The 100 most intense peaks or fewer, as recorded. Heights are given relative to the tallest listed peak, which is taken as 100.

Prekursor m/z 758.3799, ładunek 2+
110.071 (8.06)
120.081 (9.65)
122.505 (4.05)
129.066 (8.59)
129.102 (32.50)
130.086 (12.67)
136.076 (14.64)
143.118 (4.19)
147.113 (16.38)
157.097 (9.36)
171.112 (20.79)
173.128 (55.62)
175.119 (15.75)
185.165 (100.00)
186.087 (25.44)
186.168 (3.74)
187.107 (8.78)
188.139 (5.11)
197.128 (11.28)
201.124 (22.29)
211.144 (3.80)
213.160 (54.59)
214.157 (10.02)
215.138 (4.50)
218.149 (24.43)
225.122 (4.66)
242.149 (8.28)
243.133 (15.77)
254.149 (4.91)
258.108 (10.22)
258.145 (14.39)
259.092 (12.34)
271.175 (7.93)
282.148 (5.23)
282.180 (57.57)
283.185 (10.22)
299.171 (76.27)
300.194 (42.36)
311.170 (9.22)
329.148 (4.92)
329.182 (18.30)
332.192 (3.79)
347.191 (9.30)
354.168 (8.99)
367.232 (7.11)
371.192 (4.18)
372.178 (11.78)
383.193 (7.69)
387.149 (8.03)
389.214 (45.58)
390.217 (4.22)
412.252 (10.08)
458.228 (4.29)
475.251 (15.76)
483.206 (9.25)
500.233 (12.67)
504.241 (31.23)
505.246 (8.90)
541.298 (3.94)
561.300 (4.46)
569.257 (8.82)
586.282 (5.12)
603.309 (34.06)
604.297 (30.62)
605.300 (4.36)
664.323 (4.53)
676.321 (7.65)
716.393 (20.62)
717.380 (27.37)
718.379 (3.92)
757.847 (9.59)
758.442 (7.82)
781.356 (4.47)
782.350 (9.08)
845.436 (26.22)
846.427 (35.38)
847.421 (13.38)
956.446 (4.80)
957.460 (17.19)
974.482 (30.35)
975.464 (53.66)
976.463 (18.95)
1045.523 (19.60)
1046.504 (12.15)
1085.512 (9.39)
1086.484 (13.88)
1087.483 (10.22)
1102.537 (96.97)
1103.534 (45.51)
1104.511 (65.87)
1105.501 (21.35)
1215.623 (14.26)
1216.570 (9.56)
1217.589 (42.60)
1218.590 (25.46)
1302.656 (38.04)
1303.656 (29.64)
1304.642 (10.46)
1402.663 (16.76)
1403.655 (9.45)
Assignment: IGQLEEQ(deam)LEQEAK - 0.95
Formula: C64H106N16O26
Theoretical neutral mass: 1514.7464 Da
Bond coverage: 12 of 12
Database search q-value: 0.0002
Protein: Myosin-10 (Myh10, Q61879)
Protein positions: 1823-1835
Organism: Mus musculus
Precursor neutral mass: 1514.745 Da
Identified fragments:
* 147.113 = y1
* 218.149 = y2
* 347.191 = y3
* 475.251 = y4
* 604.297 = y5
* 717.380 = y6
* 846.427 = y7
* 975.464 = y8
* 1104.511 = y9
* 1217.589 = y10
* 1402.663 = y12
* 171.112 = b2
* 299.171 = b3
* 412.252 = b4
* 541.298 = b5
* 129.102 = y1-H2O
* 130.086 = y1-NH3
* 201.124 = y2-NH3
* 329.182 = y3-H2O
* 458.228 = y4-NH3
* 586.282 = y5-H2O
* 957.460 = y8-H2O
* 1086.484 = y9-H2O
* 664.323 = y11-H2O^2+
* 282.148 = b3-NH3
* 782.350 = b7-NH3
* 143.118 = a2
* 271.175 = a3
* 329.148 = int(QEA)
* 354.168 = int(LEE-H2O)
* 371.192 = int(QLE)
* 372.178 = int(LEE)
* 387.149 = int(EQE)
* 500.233 = int(QLEE)
* 605.300 = y5 M+1
* 718.379 = y6 M+1
* 976.463 = y8 M+1
* 1087.483 = y9-H2O M+1
* 1218.590 = y10 M+1
* 1403.655 = y12 M+1

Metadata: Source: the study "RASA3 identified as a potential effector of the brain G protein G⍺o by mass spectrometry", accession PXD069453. organism=Mus musculus. Sample details: material: whole brain lysate immunoprecipitate; treatment: anti-Gαo IP, GTPγS; dose: 100 µM nucleotide; extract: gel plug in-gel tryptic digest. The proteins had been digested by trypsin. Measured on Q Exactive Plus (HCD).